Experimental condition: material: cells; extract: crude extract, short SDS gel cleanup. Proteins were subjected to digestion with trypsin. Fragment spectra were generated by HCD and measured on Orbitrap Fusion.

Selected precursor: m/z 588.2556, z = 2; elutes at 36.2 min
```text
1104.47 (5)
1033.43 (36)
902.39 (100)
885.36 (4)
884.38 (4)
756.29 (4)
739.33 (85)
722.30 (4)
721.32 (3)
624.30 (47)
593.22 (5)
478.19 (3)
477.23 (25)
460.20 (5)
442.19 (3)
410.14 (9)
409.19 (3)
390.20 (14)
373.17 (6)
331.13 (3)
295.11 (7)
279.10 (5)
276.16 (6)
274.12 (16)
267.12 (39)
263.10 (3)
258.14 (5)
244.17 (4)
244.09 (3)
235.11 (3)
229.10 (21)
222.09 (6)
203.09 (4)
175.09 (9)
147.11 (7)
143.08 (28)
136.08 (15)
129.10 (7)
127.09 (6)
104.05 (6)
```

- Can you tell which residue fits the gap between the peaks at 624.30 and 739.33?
  With a residue mass of 115.03, aspartate (D) matches the gap of 115.03.

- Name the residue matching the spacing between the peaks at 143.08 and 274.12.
  The gap comes to 131.04. The residue that fits is methionine (M), residue mass 131.04.

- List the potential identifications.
  1. AAMYDFSNEK (very strong)

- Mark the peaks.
  147.11 → y1
276.16 → y2
390.20 → y3
477.23 → y4
624.30 → y5
739.33 → y6
902.39 → y7
1033.43 → y8
1104.47 → y9
143.08 → b2
274.12 → b3
129.10 → y1-H2O
258.14 → y2-H2O
373.17 → y3-NH3
460.20 → y4-NH3
721.32 → y6-H2O
722.30 → y6-NH3
884.38 → y7-H2O
885.36 → y7-NH3
175.09 → internal-AM-CO
203.09 → internal-AM
235.11 → internal-FS
244.09 → internal-NE
263.10 → internal-DF
267.12 → internal-MY-CO
279.10 → internal-YD
295.11 → internal-MY
331.13 → internal-SNE
410.14 → internal-MYD
478.19 → internal-FSNE
104.05 → imm. M
136.08 → imm. Y

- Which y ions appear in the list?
  y1, y2, y3, y4, y5, y6, y7, y8 and y9.

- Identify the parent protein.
  LPP20 lipoprotein (SMUL_0398, A0AA86DYI5, Sulfurospirillum multivorans), residues 33 to 42.

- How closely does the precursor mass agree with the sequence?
  Theoretical m/z 588.2555; mass error +0.1 ppm.

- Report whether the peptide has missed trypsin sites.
  It has none.